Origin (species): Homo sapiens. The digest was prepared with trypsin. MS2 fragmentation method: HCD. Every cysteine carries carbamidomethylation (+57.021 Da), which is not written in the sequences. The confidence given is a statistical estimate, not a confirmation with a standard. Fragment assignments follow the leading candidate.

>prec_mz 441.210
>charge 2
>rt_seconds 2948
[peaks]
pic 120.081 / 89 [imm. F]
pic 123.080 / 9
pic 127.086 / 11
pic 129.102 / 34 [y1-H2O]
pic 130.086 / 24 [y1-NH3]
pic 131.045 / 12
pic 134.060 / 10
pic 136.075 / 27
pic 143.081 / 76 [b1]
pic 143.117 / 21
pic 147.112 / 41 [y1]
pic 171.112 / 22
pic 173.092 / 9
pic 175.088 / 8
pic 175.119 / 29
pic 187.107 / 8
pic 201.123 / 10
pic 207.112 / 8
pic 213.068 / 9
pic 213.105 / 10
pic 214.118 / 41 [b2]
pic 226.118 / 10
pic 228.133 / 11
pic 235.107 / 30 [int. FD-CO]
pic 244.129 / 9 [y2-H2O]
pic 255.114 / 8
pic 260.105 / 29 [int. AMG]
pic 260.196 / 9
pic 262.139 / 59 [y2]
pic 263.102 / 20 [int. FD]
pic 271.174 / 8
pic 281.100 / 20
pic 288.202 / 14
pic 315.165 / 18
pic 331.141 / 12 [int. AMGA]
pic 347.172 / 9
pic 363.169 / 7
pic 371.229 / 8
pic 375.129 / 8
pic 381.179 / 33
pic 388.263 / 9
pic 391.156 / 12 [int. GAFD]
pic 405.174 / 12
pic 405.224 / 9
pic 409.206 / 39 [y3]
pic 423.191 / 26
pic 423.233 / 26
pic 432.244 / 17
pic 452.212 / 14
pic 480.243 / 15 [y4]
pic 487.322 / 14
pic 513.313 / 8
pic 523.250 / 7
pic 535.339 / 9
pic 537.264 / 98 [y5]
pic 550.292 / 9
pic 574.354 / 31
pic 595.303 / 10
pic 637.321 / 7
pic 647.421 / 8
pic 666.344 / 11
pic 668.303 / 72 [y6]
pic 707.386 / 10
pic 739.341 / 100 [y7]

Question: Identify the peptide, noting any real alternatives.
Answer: [Carbamyl]-VAMGAFDK
Conf.: 0.99
Runners-up: nothing close

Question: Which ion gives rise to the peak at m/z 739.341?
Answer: m/z 739.341 is labelled y7, which refers to the last 7 residues (AMGAFDK), charge 1+.

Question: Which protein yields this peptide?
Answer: Medium-chain specific acyl-CoA dehydrogenase, mitochondrial (ACADM, P11310), residues 272 to 279.

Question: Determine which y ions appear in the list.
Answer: y1, y2, y3, y4, y5, y6 and y7.